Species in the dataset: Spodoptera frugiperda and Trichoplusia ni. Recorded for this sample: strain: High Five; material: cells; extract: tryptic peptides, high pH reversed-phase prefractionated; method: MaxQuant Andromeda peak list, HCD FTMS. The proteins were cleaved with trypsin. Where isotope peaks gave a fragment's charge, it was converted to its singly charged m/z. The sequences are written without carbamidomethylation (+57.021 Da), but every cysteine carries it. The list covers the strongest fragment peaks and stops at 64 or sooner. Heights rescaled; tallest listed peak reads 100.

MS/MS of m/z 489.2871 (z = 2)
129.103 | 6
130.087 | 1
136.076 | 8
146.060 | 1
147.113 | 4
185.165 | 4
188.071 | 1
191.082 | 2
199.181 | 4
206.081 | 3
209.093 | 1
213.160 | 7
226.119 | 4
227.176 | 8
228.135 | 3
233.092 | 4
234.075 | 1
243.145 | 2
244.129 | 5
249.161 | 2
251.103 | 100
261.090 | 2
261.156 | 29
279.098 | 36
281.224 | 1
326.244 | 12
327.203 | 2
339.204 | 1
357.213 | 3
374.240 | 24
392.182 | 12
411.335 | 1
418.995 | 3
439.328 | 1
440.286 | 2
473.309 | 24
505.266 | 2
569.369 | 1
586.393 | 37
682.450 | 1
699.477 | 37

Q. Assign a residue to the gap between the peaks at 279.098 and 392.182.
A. The residue mass of leucine or isoleucine (L/I) is 113.084, which matches the gap of 113.084.

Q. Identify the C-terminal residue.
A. The residue is lysine (K).

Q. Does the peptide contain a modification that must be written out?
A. Modifications to report: none.

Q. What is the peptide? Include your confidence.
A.
  DYLLVINK [0.99]

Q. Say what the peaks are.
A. a2 251.103 | y6 699.477 | y5 586.393 | b2 279.098 | y2 261.156 | y4 473.309 | y3 374.240 | internal LLV 326.244 | b3 392.182 | internal LL 227.176 | Imm-Y 136.076 | internal LV 213.160 | y1-H2O 129.103 | y2-NH3 244.129 | internal LV-CO 185.165 | internal LL-CO 199.181 | y1 147.113 | y3-NH3 357.213 | internal IN 228.135 | b4 505.266 | b2-H2O 261.090 | y2-H2O 243.145 | internal VIN 327.203 | internal LVIN 440.286 | y6-NH3 682.450 | y5-NH3 569.369 | internal LLVI 439.328 | y1-NH3 130.087

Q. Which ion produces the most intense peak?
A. Peak m/z 251.103 -> a2: the first 2 residues (DY), charge 1+, minus CO.

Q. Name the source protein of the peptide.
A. Calcyclin-binding protein (LOC118271747, A0A2H1X061, Spodoptera frugiperda), residues 125 to 132; number of other genes with the same peptide: 1.

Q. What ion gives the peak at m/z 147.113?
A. m/z 147.113 is identified as y1, representing the last residue (K), charge 1+.